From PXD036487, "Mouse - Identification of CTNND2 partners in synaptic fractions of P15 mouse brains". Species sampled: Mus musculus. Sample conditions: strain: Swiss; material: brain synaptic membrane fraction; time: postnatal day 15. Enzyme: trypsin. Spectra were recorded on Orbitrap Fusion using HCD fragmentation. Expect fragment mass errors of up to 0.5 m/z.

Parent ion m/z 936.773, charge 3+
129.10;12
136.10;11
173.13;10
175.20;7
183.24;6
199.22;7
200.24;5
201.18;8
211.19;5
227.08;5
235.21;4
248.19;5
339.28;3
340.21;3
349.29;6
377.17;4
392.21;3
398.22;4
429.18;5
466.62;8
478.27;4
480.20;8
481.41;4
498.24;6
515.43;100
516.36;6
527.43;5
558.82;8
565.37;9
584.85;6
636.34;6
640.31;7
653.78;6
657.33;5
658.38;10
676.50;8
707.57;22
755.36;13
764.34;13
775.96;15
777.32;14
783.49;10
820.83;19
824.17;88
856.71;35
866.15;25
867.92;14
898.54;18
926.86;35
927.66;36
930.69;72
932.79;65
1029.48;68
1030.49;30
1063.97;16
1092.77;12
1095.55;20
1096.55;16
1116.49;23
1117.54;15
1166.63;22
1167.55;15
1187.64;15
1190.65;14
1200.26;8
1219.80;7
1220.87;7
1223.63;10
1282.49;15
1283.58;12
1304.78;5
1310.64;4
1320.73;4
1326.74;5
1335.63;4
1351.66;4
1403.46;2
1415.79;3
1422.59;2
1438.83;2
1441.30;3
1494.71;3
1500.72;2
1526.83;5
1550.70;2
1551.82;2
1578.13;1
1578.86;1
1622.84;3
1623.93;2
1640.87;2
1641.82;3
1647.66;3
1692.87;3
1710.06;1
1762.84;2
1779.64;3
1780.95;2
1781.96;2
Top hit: SLYDFGELKGGDPGGGAASPPQAASSSER (near certain)
Bonds covered: 16 of 28; Source protein: Cadherin-22 (Cdh22, Q9WTP5); Location: 687-715; Species: Mus musculus; Observed mass: 2807.297 Da
Labelled peaks: 515.43 = y(10) 2+ | 1029.48 = y(10) | 932.79 = y(9) | 1030.49 = y(10) 13C | 1116.49 = y(11) | 1063.97 = y(23) 2+ | 1187.64 = y(12) | 1117.54 = y(11) 13C | 775.96 = b(16) 2+ | 1282.49 = b(12) | 777.32 = y(25) 3+ | 764.34 = y(17) 2+ | 1283.58 = b(12) 13C | 136.10 = imm Y | 658.38 = y(14) 2+ | 173.13 = a(2) | 565.37 = y(5) | 558.82 = y(11) 2+ | 201.18 = b(2) | 175.20 = y(1) | 636.34 = y(6) | 1304.78 = y(27) 2+ | 527.43 = b(9) 2+ | 1526.83 = y(17) | 478.27 = y(4) | 1779.64 = b(19) | 1692.87 = b(18) | 1641.82 = y(18) | 1550.70 = b(16) | 1551.82 = b(16) 13C